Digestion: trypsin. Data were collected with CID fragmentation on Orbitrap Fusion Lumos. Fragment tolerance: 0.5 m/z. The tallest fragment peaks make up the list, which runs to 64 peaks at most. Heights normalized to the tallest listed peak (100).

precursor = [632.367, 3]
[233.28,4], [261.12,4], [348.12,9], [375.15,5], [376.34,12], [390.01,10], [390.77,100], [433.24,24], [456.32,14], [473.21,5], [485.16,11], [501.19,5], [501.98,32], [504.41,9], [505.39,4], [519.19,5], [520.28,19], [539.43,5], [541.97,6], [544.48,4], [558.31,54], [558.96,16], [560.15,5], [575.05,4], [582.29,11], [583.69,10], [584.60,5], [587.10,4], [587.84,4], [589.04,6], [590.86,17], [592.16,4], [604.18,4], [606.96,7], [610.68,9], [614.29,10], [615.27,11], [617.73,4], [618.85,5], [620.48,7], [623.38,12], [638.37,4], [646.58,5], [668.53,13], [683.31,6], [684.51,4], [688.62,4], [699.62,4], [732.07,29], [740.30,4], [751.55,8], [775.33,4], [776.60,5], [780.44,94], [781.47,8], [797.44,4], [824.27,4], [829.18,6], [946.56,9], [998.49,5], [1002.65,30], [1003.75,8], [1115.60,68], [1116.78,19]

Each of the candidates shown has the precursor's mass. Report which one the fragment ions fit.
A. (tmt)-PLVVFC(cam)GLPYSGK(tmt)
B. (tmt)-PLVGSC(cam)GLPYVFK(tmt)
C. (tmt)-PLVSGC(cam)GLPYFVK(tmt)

(tmt)-PLVVFC(cam)GLPYSGK(tmt), choice A. b and y ions matched in the spectrum: 11 for A, 4 for B and 4 for C.

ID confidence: 99%
Fragment matches: 376.34: y1; 390.77: y5 2+; 433.24: y2; 473.21: b6 2+; 501.98: b7 2+; 520.28: y3; 539.43: b3; 558.31: b8 2+; 606.96: b9 2+; 638.37: b4; 683.31: y4; 732.07: b11 2+; 780.44: y5; 781.47: y5 M+1; 1002.65: b7; 1003.75: b7 M+1; 1115.60: b8; 1116.78: b8 M+1